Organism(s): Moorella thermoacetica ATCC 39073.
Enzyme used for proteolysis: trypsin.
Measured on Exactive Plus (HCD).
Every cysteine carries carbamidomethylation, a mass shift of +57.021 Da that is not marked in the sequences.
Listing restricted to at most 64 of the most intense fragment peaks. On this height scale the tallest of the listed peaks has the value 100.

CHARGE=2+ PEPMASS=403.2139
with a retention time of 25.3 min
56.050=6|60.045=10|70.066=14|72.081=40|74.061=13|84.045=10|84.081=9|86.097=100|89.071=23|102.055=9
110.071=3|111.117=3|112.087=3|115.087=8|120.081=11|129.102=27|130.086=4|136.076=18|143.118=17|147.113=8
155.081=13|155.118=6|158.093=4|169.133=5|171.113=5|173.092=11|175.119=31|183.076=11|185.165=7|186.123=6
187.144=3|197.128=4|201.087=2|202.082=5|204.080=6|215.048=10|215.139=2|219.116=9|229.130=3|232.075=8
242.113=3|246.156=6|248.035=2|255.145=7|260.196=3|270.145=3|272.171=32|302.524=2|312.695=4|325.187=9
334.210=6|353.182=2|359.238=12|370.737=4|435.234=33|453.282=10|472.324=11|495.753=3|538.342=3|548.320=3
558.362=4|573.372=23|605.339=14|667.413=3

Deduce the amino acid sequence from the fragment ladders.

The neutral mass calculated from the precursor m/z 403.2139 and charge 2+ is 804.413 Da.

y series, read from the C-terminus, beginning at water plus a proton (19.018):
y1 175.119: +156.101 = R
y2 272.171: +97.052 = P
y3 435.234: +163.063 = Y
y4 548.320: +113.086 = L/I
y5 605.339: +57.019 = G
Whole peptide (MH+) minus the last y ion: 200.08 = a gap (could be A + E, in either order)

These steps get as far as <200.08>GLYPR, leaving the gaps open. Mass does not tell L from I, so L stands for either.

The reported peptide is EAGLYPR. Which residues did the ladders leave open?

EA accounts for the 200.08 gap (calc. 200.080).
The peptide's calculated mass is 804.413 Da.

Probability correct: 98%
Peaks accounted for: y(1) = 175.119 | y(2) = 272.171 | y(3) = 435.234 | y(4) = 548.320 | y(5) = 605.339 | b(2) = 201.087 | y(1)-NH3 = 158.093 | y(2)-NH3 = 255.145 | b(2)-H2O = 183.076 | b(4)-H2O = 353.182 | a(1) = 102.055 | a(2) = 173.092 | internal-GL-CO = 143.118 | internal-GL = 171.113 | imm. P = 70.066 | imm. E-H2O = 84.045 | imm. L/I = 86.097 | imm. R-NH3 = 112.087 | imm. Y = 136.076